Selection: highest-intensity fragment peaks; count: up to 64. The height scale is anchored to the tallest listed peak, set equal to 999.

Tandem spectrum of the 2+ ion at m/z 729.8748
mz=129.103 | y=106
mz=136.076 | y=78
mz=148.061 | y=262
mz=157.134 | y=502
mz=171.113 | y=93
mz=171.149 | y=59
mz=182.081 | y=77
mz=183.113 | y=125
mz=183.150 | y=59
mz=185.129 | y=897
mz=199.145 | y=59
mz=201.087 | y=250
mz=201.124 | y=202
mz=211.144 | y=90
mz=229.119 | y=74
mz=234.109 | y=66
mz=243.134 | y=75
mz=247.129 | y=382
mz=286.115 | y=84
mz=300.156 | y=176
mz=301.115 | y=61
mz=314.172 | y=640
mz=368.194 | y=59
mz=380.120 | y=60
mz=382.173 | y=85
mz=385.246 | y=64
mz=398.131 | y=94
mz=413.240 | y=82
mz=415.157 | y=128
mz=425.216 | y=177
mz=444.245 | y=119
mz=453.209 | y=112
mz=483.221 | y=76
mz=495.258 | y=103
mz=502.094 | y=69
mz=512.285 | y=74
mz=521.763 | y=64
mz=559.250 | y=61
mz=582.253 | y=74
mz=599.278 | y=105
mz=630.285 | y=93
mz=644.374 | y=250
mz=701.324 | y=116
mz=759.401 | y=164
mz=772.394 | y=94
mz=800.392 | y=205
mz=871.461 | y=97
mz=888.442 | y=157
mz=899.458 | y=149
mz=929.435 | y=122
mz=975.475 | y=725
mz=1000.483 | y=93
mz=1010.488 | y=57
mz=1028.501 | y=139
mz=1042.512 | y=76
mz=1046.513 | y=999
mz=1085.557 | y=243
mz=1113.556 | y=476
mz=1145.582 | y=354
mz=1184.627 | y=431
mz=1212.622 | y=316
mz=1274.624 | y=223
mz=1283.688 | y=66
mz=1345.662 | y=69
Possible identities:
- LAEVASEDRAAVVE (firm)
Modified residues: none; Monoisotopic mass: 1457.7362 Da; Error: -0.8 ppm; Bonds covered: 12 of 13; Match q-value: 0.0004; Species: Caenorhabditis elegans; Termini: one end was not made by the enzyme
Fragment ions: y10 = 1046.513, b2 = 185.129, y9 = 975.475, b3 = 314.172, a2 = 157.134, b11 = 1113.556, a12 = 1184.627, y2 = 247.129, y11 = 1145.582, b12 = 1212.622, y1 = 148.061, y6 = 644.374, int. AE = 201.087, a11 = 1085.557, y12 = 1274.624, int. AEV = 300.156, y7 = 759.401, y8 = 888.442, y10-H2O = 1028.501, int. VA = 171.113, b4 = 413.240, b10 = 1042.512, y2-H2O = 229.119, y13 = 1345.662, a4 = 385.246, b10²⁺ = 521.763, int. VV = 199.145, int. VV-CO = 171.149

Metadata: The specimen is from Caenorhabditis elegans. Conditions of this sample: strain: syp-4::ha(ie29); gfp::cosa-1(meIs8); genotype: HA-tagged SYP-4, GFP-tagged COSA-1; material: meiotic nuclei from germline; time: young adult (48 hours after L1); medium: peptone-enriched nematode growth medium with E. coli OP50; treatment: bait: anti-HA antibody (SYP-4::HA); extract: anti-HA immunoprecipitation, in-gel digestion. Peptides were generated by digestion with chymotrypsin.